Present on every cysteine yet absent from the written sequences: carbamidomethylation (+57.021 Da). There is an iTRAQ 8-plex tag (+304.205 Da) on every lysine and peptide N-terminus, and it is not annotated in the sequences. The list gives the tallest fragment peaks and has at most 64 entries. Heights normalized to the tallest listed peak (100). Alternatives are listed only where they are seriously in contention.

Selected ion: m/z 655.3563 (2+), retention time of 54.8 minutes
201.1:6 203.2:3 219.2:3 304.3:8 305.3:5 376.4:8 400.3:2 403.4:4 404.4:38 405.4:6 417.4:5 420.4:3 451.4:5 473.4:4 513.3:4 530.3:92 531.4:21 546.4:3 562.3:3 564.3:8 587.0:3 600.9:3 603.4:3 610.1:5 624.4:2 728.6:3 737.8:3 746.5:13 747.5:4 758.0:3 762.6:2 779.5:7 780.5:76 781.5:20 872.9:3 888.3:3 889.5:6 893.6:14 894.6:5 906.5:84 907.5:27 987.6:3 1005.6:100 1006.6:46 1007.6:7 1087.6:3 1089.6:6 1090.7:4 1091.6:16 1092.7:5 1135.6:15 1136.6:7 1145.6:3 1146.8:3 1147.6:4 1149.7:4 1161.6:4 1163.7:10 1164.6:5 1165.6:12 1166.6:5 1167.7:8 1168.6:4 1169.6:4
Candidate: VCTDLLER (confidence 99%)
Modified residues: only the fixed ones
Chemical formula: C48[13C]7H96N15[15N]O18S
Precursor error: -2.6 ppm
Explained intensity: 59%
Cleavages seen: 6 of 7
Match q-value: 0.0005
Source protein: Zinc finger and BTB domain-containing protein 7A (Zbtb7a, Q9QZ48)
Position in protein: 122-129
Neutral mass: 1308.698 Da
Peak labels: 304.3: y2, 376.4: a1, 400.3: y3-17, 404.4: b1, 405.4: b1 M+1, 417.4: y3, 513.3: y4-17, 530.3: y4, 531.4: y4 M+1, 546.4: b2-18, 564.3: b2, 746.5: y6, 747.5: y6 M+1, 780.5: b4, 781.5: b4 M+1, 889.5: y7-17, 893.6: b5, 894.6: b5 M+1, 906.5: y7, 907.5: y7 M+1, 1135.6: b7, 1136.6: b7 M+1

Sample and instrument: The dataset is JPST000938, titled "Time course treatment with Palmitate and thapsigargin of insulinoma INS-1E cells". In terms of species, the sample is from Rattus rattus. Sample conditions: material: INS-1E insulinoma cells; strain: INS-1E. The proteins were cleaved with trypsin. Fragmentation: CID; instrument: LTQ Orbitrap Velos. Fragments were measured at unit resolution, so match them within 0.5 m/z.